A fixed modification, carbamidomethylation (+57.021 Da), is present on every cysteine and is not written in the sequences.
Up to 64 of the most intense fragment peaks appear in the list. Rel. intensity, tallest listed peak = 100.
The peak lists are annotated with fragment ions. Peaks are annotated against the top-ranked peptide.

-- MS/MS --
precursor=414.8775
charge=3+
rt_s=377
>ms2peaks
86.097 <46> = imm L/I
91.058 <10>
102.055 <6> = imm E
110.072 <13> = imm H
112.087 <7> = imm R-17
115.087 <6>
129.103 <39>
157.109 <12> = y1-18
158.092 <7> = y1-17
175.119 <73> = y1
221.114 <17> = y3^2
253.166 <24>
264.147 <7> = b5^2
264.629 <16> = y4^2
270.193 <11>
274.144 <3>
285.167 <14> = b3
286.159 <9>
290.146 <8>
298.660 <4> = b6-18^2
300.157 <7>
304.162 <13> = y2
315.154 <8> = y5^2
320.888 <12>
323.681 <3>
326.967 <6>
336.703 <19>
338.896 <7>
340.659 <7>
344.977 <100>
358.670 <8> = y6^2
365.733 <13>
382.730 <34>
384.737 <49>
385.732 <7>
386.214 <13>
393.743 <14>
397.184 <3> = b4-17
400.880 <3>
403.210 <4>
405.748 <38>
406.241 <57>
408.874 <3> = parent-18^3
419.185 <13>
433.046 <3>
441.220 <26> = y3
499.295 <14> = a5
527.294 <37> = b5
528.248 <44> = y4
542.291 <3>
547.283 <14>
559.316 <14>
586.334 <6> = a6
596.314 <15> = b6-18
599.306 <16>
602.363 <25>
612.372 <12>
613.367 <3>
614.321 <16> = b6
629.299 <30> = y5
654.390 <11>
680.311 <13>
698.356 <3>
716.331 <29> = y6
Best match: RGAELSTSHER - 99%
Theoretical neutral mass: 1241.6113 Da; Precursor error: -0.5 ppm; Protein: ATP phosphoribosyltransferase (hisG, Q0RBH3); Protein positions: 188-198; Organism: Frankia alni; Order not fixed by the main ion series: R1-A3, E4-L5

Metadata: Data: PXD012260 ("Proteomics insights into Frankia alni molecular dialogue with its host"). Organism: Frankia alni ACN14a. Proteins were digested with trypsin. Acquisition was done on Q Exactive.